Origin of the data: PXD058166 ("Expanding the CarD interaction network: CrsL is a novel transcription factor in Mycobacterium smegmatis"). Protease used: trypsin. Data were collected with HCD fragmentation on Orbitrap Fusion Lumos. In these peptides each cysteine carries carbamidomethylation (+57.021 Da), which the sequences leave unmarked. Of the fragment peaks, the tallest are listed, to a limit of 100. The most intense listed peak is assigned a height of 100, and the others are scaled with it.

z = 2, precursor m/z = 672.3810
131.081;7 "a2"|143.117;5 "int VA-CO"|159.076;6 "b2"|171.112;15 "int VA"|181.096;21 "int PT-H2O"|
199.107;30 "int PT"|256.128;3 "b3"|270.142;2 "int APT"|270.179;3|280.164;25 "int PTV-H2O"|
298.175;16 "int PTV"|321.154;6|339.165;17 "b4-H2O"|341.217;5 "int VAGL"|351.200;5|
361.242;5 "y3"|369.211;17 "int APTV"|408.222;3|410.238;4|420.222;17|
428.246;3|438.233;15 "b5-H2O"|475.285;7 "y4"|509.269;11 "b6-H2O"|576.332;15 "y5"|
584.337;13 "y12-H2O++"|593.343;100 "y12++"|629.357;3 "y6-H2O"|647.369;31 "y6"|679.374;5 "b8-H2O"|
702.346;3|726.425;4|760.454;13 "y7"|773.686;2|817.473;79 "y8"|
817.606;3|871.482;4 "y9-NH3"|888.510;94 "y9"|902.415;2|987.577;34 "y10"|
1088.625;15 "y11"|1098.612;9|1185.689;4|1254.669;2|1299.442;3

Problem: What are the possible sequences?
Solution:
1. SAPTVAGLATNTLK (0.99)

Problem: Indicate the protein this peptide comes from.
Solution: Fatty acid synthase (MSMEI_4637, I7GCU8), residues 1707 to 1720.

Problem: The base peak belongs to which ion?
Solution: m/z 593.343 is identified as y12++, representing the last 12 residues (PTVAGLATNTLK), charge 2+.